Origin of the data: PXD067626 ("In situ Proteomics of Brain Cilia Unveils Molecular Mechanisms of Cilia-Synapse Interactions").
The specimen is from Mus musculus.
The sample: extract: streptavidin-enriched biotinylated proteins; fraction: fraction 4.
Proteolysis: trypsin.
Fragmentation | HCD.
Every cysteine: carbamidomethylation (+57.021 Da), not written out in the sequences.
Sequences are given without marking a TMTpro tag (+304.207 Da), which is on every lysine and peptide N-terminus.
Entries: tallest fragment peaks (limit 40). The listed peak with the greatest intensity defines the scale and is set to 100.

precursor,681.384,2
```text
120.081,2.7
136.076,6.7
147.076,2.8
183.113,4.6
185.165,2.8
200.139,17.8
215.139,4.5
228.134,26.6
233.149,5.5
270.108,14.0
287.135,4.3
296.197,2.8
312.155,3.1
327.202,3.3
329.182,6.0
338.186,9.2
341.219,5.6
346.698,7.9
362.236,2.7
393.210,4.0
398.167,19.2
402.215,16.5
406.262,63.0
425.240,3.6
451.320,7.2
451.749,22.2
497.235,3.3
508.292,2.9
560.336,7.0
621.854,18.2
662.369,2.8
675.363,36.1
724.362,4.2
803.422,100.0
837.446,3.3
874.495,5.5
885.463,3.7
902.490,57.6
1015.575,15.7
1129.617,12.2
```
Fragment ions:
- b_5, 803.42
- b_1, 406.26
- b_6, 902.49
- b_4, 675.36
- QV internal, 228.13
- PGDQ internal, 398.17
- QV-CO internal, 200.14
- b_7, 1015.58
- PGD internal, 270.11
- b_8, 1129.62
- b_3, 560.34
- y_3-H2O, 329.18
- QVL internal, 341.22
- y_2, 233.15
- a_6, 874.50
- y_2-H2O, 215.14
- b_6-NH3, 885.46
- PGDQV internal, 497.24
- VLN internal, 327.20
Call: TPGDQVLNLT (secure, 99%)
Molecular formula: C53[13C]7H101N13[15N]2O20
Protein: Probable phospholipid-transporting ATPase IIA (Atp9a, O70228)
Organism: Mus musculus
Neutral mass: 1360.753 Da
Cleavage: one end was not made by the enzyme
Residues the ladder does not order: P2-G3, L9-T10